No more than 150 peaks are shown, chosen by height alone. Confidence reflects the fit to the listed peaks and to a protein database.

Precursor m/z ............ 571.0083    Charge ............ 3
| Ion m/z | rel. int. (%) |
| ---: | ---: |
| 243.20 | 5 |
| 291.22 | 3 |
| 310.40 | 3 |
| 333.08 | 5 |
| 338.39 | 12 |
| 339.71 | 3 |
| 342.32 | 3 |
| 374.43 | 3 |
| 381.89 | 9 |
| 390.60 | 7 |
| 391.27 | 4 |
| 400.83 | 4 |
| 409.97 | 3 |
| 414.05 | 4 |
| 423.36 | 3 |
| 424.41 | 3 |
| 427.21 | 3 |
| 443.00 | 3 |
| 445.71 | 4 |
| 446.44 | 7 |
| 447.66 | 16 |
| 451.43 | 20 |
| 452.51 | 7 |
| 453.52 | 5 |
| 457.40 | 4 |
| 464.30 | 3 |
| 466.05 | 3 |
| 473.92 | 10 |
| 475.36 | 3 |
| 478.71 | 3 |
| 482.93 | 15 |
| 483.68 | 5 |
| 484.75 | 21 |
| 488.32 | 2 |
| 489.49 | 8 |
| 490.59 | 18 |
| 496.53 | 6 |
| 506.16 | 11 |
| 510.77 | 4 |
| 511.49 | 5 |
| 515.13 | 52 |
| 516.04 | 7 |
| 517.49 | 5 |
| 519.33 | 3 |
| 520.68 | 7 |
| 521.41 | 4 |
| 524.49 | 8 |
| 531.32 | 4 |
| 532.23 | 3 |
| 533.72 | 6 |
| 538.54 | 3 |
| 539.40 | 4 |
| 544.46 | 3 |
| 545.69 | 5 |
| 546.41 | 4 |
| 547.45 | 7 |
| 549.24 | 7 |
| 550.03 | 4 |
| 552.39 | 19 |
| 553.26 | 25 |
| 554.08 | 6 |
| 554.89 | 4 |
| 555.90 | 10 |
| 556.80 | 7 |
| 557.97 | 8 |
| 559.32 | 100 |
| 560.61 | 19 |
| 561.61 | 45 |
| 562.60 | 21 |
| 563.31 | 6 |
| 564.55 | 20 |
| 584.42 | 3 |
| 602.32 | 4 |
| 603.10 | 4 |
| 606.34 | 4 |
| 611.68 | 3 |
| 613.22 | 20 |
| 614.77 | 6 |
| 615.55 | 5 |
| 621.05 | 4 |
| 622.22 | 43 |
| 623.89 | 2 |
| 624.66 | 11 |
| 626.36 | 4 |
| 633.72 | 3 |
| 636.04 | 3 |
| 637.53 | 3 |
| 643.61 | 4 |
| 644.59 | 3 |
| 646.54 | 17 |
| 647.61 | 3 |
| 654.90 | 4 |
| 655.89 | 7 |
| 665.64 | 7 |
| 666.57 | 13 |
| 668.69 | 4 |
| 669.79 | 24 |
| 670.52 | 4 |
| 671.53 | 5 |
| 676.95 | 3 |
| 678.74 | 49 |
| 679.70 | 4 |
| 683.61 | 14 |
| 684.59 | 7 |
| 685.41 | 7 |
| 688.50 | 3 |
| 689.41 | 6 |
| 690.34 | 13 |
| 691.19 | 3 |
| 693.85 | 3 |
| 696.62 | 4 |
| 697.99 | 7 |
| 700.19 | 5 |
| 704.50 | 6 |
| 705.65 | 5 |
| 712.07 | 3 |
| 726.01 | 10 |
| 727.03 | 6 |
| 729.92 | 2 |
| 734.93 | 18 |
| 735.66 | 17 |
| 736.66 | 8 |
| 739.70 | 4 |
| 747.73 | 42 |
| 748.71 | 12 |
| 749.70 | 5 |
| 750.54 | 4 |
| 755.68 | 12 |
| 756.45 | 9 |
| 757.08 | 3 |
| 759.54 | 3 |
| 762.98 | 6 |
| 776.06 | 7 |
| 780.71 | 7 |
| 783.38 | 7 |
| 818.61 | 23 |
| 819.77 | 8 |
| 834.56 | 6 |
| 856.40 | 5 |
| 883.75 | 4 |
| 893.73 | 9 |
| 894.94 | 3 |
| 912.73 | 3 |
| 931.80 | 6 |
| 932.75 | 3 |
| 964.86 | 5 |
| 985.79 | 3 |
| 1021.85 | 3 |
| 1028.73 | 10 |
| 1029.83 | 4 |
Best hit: EIIIDVPLATSLIWK (0.99)
Formula: C82H135N17O22
Backbone bonds with an ion: 11 of 14
Measured neutral mass: 1710.003 Da
Order taken from the database: E1-I2, P7-L8, W14-K15
Explained peaks:
| m/z | ion |
|---|---|
| 243.20 | b2 |
| 338.39 | b3-H2O |
| 381.89 | b7-H2O++ |
| 446.44 | y3 |
| 447.66 | b8++ |
| 451.43 | b4-H2O |
| 452.51 | b4-H2O M+1 |
| 473.92 | b9-H2O++ |
| 482.93 | b9++ |
| 515.13 | y9++ |
| 524.49 | b10-H2O++ |
| 559.32 | y4 |
| 564.55 | y10++ |
| 584.42 | b5 |
| 622.22 | y11++ |
| 624.66 | b12-H2O++ |
| 646.54 | y5 |
| 647.61 | y5 M+1 |
| 678.74 | y12++ |
| 683.61 | b6 |
| 684.59 | b6 M+1 |
| 690.34 | b13++ |
| 734.93 | y13++ |
| 747.73 | y6 |
| 748.71 | y6 M+1 |
| 818.61 | y7 |
| 819.77 | y7 M+1 |
| 893.73 | b8 |
| 1028.73 | y9 |
| 1029.83 | y9 M+1 |

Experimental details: Origin (species): Selaginella moellendorffii. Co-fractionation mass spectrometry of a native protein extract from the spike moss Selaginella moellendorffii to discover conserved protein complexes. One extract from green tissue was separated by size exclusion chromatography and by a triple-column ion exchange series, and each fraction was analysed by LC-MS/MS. Conditions of this sample: run type: fraction series; material: green tissue; extract: native protein extract, size exclusion chromatography; fraction: SEC fraction 20. Protein cleavage by trypsin. Instrument of acquisition: Orbitrap Fusion Lumos. Low-resolution MS/MS; allow 0.5 m/z on fragment masses.